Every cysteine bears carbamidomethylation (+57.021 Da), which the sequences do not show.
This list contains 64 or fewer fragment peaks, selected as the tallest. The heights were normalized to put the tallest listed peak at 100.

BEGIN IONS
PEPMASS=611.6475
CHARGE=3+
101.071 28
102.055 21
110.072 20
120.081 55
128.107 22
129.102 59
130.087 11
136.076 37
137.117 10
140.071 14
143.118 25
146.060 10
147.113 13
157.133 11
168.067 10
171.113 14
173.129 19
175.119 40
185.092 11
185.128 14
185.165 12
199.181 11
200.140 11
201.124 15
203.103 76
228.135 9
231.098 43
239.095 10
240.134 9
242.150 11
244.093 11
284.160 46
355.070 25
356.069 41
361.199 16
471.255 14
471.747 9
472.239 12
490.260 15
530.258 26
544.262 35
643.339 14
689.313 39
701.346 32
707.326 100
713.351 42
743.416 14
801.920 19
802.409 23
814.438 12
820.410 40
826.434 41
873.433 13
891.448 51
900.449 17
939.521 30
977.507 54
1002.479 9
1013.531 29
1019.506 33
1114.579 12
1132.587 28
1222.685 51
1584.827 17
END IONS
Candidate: TEDQKVIQALW[+31.9898]QWR
Match confidence: 90%
Runners-up: -
Elemental formula: C82H125N23O25 | Calculated monoisotopic mass: 1831.9217 Da | Precursor error: -0.6 ppm | Intensity explained: 40% | Precursor neutral mass: 1831.921 Da | Residues whose order the peaks leave open: T1-E2, D3-V6, W11-Q12
Assignments: {"101.071": "Q immonium", "102.055": "E immonium", "175.119": "y1", "203.103": "a2", "231.098": "b2", "361.199": "y2", "471.255": "int. DQKV", "471.747": "b8++", "689.313": "y4-H2O", "701.346": "b6", "707.326": "y4", "801.920": "y12++", "814.438": "b7", "820.410": "y5", "891.448": "y6", "1002.479": "y7-NH3", "1013.531": "b9", "1019.506": "y7", "1132.587": "y8", "1584.827": "y12-H2O"}

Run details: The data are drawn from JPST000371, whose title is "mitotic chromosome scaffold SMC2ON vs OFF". Derived from Gallus gallus. Cleaved with trypsin. Measurements were performed with LTQ Orbitrap Velos as the instrument.